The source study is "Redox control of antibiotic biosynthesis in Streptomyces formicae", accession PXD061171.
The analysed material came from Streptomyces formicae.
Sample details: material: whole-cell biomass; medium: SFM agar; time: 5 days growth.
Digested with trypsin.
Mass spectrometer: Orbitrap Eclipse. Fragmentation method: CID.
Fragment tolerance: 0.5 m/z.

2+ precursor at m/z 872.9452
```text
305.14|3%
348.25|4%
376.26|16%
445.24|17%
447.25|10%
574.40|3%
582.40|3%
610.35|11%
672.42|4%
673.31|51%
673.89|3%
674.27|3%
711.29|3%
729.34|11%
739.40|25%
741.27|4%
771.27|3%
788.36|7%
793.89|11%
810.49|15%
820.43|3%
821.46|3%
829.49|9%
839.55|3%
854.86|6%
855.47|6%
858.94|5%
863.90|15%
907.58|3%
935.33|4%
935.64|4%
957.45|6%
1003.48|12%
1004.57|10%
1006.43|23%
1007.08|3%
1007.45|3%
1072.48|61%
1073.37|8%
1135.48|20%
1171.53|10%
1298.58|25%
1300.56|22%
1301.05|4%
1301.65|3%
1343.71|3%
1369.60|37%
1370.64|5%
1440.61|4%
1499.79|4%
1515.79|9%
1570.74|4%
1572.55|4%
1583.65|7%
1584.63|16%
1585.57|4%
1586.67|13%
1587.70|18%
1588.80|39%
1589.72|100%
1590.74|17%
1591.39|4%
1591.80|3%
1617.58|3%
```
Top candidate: [TMTpro]-AAYEAFDVEGAAAR [very strong]
Mods: a TMTpro tag on the N-terminus
Mass error: +0.3 ppm
Share of listed intensity explained: 53%
Bonds covered: 11 of 13
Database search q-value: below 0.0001
Protein: Xylose isomerase (xylA, A0A291Q1V4)
Precursor neutral mass: 1743.876 Da
Explained peaks:
348.25 → a1
376.26 → b1
445.24 → y5
447.25 → b2
574.40 → y6
582.40 → a3
610.35 → b3
673.31 → y7
711.29 → a4
739.40 → b4
771.27 → y8-NH3
788.36 → y8
810.49 → b5
863.90 → prec-H2O²⁺
935.33 → y9
957.45 → b6
1006.43 → y10
1072.48 → b7
1073.37 → b7 isotope
1135.48 → y11
1171.53 → b8
1298.58 → y12
1300.56 → b9
1369.60 → y13
1370.64 → y13 isotope
1499.79 → b12
1570.74 → b13